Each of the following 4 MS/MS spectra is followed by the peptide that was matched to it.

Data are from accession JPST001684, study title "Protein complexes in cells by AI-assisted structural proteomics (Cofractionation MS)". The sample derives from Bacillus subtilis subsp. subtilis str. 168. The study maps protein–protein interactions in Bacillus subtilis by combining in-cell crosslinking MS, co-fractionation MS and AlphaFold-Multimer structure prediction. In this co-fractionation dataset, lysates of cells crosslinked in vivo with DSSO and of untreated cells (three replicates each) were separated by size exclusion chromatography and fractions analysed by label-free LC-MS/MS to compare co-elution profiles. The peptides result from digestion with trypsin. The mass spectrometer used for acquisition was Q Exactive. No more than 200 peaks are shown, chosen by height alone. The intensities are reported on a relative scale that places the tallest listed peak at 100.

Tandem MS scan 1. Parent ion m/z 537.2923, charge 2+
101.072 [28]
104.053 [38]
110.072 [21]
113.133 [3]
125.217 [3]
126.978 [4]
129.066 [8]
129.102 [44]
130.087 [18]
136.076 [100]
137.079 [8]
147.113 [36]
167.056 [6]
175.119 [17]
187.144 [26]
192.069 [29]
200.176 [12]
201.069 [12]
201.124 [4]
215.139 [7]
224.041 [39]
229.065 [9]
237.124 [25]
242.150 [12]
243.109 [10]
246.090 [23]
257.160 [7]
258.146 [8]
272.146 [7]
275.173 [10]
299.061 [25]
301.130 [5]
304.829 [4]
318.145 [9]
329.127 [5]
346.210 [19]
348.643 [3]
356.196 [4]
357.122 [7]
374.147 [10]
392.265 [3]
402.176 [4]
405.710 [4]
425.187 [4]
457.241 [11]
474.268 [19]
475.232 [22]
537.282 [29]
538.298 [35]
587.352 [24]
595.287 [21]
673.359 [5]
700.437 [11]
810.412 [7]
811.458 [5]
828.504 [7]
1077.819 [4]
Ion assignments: 147.113 [y1 +K], 275.173 [y2 +Q], 346.210 [y3 +A], 474.268 [y4 +Q], 587.352 [y5 +I], 700.437 [y6 +L], 828.504 [y7 +Q], 246.090 [b2 +MN], 374.147 [b3 +Q], 129.102 [y1-H2O], 130.087 [y1-NH3], 257.160 [y2-H2O], 258.146 [y2-NH3], 457.241 [y4-NH3], 811.458 [y7-NH3], 229.065 [b2-NH3], 357.122 [b3-NH3], 356.196 [internal NQL], 101.072 [Imm-Q], 104.053 [Imm-M]
Proposed peptides: {"MNQLIQAQK": "very high"}
PTMs: none | Formula: C45H80N14O14S | Protein's organism: Bacillus subtilis | Measured neutral mass: 1072.570 Da

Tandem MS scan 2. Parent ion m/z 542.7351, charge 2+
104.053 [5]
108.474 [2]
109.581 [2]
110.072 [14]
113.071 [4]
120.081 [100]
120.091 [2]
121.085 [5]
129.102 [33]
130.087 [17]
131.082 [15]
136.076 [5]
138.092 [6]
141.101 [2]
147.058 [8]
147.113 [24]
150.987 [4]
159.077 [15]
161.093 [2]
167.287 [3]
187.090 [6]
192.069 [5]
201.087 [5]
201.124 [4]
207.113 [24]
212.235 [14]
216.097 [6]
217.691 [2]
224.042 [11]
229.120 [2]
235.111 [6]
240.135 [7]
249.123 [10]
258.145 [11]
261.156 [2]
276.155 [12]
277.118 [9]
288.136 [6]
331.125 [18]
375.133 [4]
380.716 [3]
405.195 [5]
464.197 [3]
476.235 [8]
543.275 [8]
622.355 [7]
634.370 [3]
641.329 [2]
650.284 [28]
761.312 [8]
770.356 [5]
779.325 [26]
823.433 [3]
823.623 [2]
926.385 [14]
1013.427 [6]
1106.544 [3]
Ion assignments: 147.113 [y1 +K], 276.155 [y2 +E], 405.195 [y3 +E], 476.235 [y4 +A], 650.284 [y5 +C[+71.0371]], 779.325 [y6 +E], 926.385 [y7 +F], 1013.427 [y8 +S], 159.077 [b2 +AS], 129.102 [y1-H2O], 130.087 [y1-NH3], 258.145 [y2-H2O], 761.312 [y6-H2O], 288.136 [b3-H2O], 131.082 [a2], 201.087 [internal AE], 249.123 [internal FE-CO], 277.118 [internal FE], 375.133 [internal EC[+71.0371]A], 120.081 [Imm-F], 121.085 [Imm-F 13C]
Proposed peptides: {"ASFEC[+71.0371]AEEK": "high"}
Protein's organism: Bacillus subtilis | Measured neutral mass: 1083.456 Da

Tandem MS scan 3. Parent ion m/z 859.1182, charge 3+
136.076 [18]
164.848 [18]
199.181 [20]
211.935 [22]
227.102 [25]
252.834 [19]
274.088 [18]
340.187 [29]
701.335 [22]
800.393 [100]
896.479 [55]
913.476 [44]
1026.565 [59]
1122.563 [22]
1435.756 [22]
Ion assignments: 701.335 [y5], 800.393 [y6 +V], 913.476 [y7 +I], 1026.565 [y8 +L], 340.187 [b3 +LPE], 896.479 [b8], 1122.563 [b10 +PE], 1435.756 [y12-H2O], 227.102 [internal PE], 136.076 [Imm-Y]
Proposed peptides: {"LPERSELAPEINEALIVEFYSR": "high"}
PTMs: none | Formula: C116H183N29O37 | Protein's organism: Bacillus subtilis | Measured neutral mass: 2574.333 Da

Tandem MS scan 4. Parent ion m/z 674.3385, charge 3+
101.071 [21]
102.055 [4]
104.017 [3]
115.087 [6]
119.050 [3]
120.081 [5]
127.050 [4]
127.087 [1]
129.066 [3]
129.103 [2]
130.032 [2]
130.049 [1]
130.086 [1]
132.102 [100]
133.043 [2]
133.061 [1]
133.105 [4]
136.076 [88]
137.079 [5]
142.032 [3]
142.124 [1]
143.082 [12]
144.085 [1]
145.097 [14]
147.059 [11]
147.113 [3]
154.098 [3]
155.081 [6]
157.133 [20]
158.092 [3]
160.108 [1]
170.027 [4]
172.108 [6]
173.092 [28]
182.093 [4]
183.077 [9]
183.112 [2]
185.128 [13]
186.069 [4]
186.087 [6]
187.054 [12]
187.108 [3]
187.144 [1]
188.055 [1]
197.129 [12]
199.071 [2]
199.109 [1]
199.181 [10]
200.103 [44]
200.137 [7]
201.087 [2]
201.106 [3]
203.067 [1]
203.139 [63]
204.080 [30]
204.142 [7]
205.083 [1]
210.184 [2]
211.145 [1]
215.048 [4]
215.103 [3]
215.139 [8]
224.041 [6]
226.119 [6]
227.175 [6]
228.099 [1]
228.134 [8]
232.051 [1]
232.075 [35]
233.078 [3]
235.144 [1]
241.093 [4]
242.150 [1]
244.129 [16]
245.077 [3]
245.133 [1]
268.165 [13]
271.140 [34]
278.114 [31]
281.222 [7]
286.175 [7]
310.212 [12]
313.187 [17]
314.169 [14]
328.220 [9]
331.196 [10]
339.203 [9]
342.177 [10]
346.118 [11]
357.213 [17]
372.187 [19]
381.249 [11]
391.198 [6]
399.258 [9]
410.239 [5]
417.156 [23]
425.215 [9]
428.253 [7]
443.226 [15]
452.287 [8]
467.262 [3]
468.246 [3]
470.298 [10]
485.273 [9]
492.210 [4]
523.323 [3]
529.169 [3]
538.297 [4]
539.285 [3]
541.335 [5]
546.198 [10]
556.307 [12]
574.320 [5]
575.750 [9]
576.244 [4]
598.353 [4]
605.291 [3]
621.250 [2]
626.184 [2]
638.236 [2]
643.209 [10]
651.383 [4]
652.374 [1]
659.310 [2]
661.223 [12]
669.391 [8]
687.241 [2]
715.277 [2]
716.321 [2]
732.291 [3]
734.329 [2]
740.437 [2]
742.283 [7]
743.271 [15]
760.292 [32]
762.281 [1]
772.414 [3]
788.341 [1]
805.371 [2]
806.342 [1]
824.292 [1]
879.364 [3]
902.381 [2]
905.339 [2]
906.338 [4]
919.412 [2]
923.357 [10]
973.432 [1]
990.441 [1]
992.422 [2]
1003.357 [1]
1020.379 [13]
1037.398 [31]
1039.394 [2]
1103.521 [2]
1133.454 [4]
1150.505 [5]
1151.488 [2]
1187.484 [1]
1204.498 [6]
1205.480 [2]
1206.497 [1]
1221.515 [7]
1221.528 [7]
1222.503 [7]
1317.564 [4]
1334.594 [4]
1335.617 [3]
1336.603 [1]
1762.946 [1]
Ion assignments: 132.102 [y1 +L], 203.139 [y2 +A], 331.196 [y3 +Q], 574.320 [y6 +TAA], 232.075 [b2 +GC[+71.0371]], 346.118 [b3 +N], 417.156 [b4 +A], 546.198 [b5 +E], 661.223 [b6 +D], 760.292 [b7 +V], 923.357 [b8 +Y], 1037.398 [b9 +N], 1221.515 [b11 +LA], 1334.594 [b12 +L], 185.128 [y2-H2O], 313.187 [y3-H2O], 314.169 [y3-NH3], 556.307 [y6-H2O], 669.391 [y7-H2O], 529.169 [b5-NH3], 643.209 [b6-H2O], 742.283 [b7-H2O], 743.271 [b7-NH3], 905.339 [b8-H2O], 906.338 [b8-NH3], 1020.379 [b9-NH3], 1133.454 [b10-NH3], 1204.498 [b11-NH3], 204.080 [a2], 115.087 [internal AA-CO], 143.082 [internal AA], 145.097 [internal TA-CO], 155.081 [internal TA-H2O], 158.092 [internal NA-CO], 172.108 [internal AQ-CO], 173.092 [internal TA], 183.077 [internal AE-H2O], 186.087 [internal NA], 187.108 [internal DV-CO], 187.144 [internal IT-CO], 197.129 [internal IT-H2O], 199.181 [internal LI-CO], 200.103 [internal AQ], 201.087 [internal AE], 215.103 [internal DV], 215.139 [internal IT], 226.119 [internal TAA-H2O], 227.175 [internal LI], 228.134 [internal NL], 244.129 [internal TAA], 245.077 [internal ED], 268.165 [internal ITA-H2O], 271.140 [internal AAQ], 278.114 [internal YN], 286.175 [internal ITA], 310.212 [internal LIT-H2O], 328.220 [internal LIT], 342.177 [internal AAQA], 357.213 [internal ITAA], 372.187 [internal TAAQ], 391.198 [internal YNL], 399.258 [internal ALIT], 492.210 [internal DVYN], 101.071 [Imm-Q], 102.055 [Imm-E], 136.076 [Imm-Y], 133.105 [y1 13C], 137.079 [Imm-Y 13C], 144.085 [internal AA 13C], 201.106 [internal AQ 13C], 204.142 [y2 13C], 205.083 [a2 13C], 233.078 [b2 13C], 245.133 [internal TAA 13C]
Proposed peptides: {"GC[+71.0371]NAEDVYNLALITAAQAL": "high"}
Protein's organism: Bacillus subtilis | Measured neutral mass: 2019.994 Da